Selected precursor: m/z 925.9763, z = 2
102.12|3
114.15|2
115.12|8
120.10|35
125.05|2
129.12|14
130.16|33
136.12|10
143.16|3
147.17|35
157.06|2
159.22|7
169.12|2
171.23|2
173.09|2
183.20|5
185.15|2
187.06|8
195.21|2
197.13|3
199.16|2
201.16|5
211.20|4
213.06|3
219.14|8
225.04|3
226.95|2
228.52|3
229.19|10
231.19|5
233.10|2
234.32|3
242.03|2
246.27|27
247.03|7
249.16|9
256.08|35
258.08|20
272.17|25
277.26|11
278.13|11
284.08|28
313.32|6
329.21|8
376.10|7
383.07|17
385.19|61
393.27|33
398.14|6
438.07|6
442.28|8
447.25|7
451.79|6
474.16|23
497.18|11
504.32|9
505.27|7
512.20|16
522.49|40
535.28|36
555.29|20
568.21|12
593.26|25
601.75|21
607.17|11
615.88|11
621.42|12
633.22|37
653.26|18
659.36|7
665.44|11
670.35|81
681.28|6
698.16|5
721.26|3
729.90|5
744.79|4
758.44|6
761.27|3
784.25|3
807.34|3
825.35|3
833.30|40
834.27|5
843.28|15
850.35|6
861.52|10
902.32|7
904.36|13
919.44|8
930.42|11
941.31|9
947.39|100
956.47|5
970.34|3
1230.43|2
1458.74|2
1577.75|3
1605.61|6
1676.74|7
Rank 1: RLDGIDYNPWVEFVK [secure, 99%]
Modifications: none | Chemical formula: C87H127N21O24 | Calculated mass: 1849.9363 Da | Precursor error: +1.0 ppm | Matched intensity: 54% | Backbone bonds with an ion: 12 of 14 | Measured neutral mass: 1849.938 Da | Stretches of unproven order: R1-D3
Identified fragments:
147.17	y(1)
246.27	y(2)
393.27	y(3)
522.49	y(4)
621.42	y(5)
807.34	y(6)
904.36	y(7)
385.19	b(3)
442.28	b(4)
555.29	b(5)
670.35	b(6)
833.30	b(7)
947.39	b(8)
474.16	b(8)++
1230.43	b(10)
615.88	b(10)++
665.44	b(11)++
1458.74	b(12)
1605.61	b(13)
130.16	y(1)-NH3
229.19	y(2)-NH3
504.32	y(4)-H2O
653.26	b(6)-NH3
930.42	b(8)-NH3
919.44	a(8)
1577.75	a(13)
129.12	a(1) or y(1)-H2O
120.10	imm F
136.12	imm Y
159.22	imm W
834.27	b(7) iso1

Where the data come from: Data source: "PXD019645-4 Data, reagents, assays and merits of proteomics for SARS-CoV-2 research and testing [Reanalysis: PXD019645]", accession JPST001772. Cell lysates digested, fractionated, analysed by LC-MS/MS on an Orbitrap Fusion Lumos. The sample was digested using trypsin. The peptides were measured on Orbitrap Fusion Lumos. MS2 resolution: low (0.5 m/z tolerance).